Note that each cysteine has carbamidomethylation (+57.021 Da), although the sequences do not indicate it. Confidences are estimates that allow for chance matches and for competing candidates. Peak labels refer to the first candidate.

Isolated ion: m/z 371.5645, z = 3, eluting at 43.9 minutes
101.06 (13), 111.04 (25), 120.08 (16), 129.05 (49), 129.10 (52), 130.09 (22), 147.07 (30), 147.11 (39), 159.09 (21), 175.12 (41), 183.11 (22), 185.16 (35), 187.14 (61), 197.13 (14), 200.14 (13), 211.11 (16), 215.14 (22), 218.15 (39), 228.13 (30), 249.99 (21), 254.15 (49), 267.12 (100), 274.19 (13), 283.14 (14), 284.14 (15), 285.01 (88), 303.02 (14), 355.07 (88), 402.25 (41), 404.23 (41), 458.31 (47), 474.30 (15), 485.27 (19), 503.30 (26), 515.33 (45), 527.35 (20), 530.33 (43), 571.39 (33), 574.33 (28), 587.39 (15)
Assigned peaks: {"y1 +R": 175.12, "y2 +V": 274.19, "y3 +Q": 402.25, "y4 +L": 515.33, "b4": 485.27}
Top hit: KLNEILQVR (0.90)
Molecular formula: C49H89N15O14
Error: +0.3 ppm
Share of listed intensity explained: 12%
Backbone bonds with an ion: 5 of 8
Order not fixed by the main ion series: K1-E4

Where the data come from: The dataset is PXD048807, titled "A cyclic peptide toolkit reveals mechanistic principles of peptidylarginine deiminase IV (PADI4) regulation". The biological source of the sample is Mus musculus. Sample conditions: strain: E14 mouse embryonic stem cells; material: cell lysate; genotype: stable expression of human PADI4; extract: cyclic peptide pull-down. Peptides were produced with trypsin as the protease. Mass spectrometer Q Exactive, fragmentation HCD.